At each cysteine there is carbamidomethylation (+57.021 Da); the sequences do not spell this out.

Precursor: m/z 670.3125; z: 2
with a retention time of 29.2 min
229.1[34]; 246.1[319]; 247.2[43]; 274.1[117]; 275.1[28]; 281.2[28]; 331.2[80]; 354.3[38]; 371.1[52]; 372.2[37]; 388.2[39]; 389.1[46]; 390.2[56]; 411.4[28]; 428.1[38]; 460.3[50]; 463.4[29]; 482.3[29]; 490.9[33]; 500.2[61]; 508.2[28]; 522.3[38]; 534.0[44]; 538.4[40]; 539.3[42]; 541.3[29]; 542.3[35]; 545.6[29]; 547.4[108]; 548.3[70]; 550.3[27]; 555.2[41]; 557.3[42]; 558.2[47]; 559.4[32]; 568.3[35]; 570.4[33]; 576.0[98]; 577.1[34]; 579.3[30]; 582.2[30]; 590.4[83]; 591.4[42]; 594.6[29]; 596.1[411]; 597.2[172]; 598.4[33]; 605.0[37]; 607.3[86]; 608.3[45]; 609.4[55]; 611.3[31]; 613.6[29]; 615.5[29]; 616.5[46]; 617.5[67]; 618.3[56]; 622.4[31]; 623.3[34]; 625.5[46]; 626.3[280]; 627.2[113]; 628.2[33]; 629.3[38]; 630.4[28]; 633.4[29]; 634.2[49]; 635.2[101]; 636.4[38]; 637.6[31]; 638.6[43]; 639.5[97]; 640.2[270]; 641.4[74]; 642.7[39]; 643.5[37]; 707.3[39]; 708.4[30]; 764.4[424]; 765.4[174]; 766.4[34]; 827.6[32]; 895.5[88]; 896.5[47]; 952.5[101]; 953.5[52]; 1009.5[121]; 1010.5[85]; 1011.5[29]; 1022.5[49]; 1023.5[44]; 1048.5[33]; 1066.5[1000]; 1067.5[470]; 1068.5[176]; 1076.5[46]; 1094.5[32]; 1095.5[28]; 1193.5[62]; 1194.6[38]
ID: CIGGGMGCSTIVK, probability 0.99
Molecular formula: C53H94N16O18S3
Precursor error: +0.8 ppm
Explained intensity: 46%
Precursor neutral mass: 1338.610 Da
Specificity: one end was not made by the enzyme
Order not shown by the fragments: T10-I11
What each peak is:
460.3 y4
547.4 y5
707.3 y6
764.4 y7
895.5 y8
952.5 y9
1009.5 y10
1066.5 y11
590.4 y12++
274.1 b2
331.2 b3
388.2 b4
633.4 b7
1094.5 b11
1193.5 b12
1048.5 y11-H2O
558.2 b6-H2O
1076.5 b11-H2O
246.1 a2 or y2
765.4 y7 isotope
896.5 y8 isotope
953.5 y9 isotope
1010.5 y10 isotope
1067.5 y11 isotope
1095.5 b11 isotope
1194.6 b12 isotope

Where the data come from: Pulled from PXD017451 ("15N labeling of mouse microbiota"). Conditions of this sample: organism: Mus musculus gut microbiota; material: stool; treatment: 15N-labelled diet; mixture: labelled sample plus unlabelled day 0 reference. Digest: trypsin. Acquired on LTQ Orbitrap Elite with CID. Expect fragment mass errors of up to 0.5 m/z.